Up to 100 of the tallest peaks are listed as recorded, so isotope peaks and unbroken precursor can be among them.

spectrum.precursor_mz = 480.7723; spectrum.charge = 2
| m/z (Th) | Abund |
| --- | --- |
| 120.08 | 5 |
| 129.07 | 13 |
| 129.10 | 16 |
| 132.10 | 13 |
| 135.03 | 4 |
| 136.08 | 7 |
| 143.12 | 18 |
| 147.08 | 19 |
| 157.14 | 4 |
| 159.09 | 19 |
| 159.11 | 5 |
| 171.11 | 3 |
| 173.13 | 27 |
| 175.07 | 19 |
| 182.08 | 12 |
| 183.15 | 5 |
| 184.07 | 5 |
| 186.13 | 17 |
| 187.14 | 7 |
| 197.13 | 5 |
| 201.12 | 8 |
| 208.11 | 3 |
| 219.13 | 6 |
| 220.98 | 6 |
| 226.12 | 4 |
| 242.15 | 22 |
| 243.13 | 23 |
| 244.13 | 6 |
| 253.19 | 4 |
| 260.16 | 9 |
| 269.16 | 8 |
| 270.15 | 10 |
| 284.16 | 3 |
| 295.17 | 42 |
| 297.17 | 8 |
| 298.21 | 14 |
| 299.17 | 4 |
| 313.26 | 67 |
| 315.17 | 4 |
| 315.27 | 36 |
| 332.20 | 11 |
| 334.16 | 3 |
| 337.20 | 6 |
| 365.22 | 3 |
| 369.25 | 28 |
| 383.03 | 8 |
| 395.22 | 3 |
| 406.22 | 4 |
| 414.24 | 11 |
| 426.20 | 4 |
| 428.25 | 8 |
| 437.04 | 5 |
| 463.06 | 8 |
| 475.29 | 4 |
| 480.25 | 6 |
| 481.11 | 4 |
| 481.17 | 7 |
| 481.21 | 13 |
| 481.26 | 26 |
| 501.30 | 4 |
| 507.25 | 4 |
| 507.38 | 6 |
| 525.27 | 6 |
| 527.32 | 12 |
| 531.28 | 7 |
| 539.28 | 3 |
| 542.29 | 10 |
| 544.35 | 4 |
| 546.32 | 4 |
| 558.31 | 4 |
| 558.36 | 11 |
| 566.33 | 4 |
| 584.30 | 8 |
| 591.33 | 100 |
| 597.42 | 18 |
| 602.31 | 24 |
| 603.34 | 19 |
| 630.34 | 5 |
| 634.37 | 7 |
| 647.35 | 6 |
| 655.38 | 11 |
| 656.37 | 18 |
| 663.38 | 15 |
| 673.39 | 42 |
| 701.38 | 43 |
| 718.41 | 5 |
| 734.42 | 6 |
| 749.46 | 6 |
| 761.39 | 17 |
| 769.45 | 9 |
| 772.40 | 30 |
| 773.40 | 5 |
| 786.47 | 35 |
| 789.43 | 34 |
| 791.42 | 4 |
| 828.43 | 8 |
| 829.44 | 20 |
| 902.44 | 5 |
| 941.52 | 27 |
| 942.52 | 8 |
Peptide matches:
1. SSIDKAVQL [99%]
Mods: none
Chemical formula: C41H73N11O15
Mass error: +1.3 ppm
Backbone bonds with an ion: 7 of 8
Protein match: Sterol regulatory element-binding protein 1 (SREBF1, P36956)
Residues: 963-971
Peak identities: y1 (132.10) | y2 (260.16) | y5 (558.36) | y6 (673.39) | y6^2 (337.20) | y7 (786.47) | b2 (175.07) | b5 (531.28) | b6 (602.31) | b7 (701.38) | b8 (829.44) | y2-H2O (242.15) | y2-NH3 (243.13) | y6-H2O (655.38) | y6-NH3 (656.37) | y7-NH3 (769.45) | y8-H2O^2 (428.25) | b3-H2O (270.15) | b6-H2O (584.30) | b8-H2O^2 (406.22) | a2 (147.08) | int AVQ (299.17) | int DKA (315.17) | int DKAV (414.24)

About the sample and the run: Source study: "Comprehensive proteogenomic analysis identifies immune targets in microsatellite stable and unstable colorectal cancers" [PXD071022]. The sample was prepared from Homo sapiens. Sample details: material: primary tumor tissue (colon); clinical group: gastrointestinal stromal tumor; extract: HLA class I peptides (W6/32 immunoprecipitation). A protease was not used on the sample before the peptides were measured. What were the spectra measured on? Orbitrap Ascend.